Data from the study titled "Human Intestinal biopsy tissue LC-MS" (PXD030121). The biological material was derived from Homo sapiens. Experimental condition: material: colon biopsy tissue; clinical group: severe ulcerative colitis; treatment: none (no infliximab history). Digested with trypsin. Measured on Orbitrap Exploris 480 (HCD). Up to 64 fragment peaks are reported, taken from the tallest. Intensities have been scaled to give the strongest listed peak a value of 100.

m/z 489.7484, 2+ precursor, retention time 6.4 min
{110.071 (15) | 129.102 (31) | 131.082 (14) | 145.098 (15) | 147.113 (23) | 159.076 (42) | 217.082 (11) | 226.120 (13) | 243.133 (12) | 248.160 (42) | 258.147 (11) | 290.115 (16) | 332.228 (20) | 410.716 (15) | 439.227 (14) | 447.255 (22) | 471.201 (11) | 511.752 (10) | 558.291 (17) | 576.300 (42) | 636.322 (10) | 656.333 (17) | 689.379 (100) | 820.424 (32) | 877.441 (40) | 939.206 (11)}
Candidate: TGMLEDGKK (99%)
Mods: none
Error: -3.0 ppm
Explained intensity: 73%
Cleavages seen: 7 of 8
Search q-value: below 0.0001
Neutral mass: 977.482 Da
Cleavage: one end was not made by the enzyme
Peak labels: 147.11: y1, 332.23: y3, 447.26: y4, 576.30: y5, 689.38: y6, 820.42: y7, 410.72: y7²⁺, 877.44: y8, 439.23: y8²⁺, 159.08: b2, 290.12: b3, 129.10: y1-H2O, 558.29: y5-H2O, 131.08: a2, 243.13: int. LE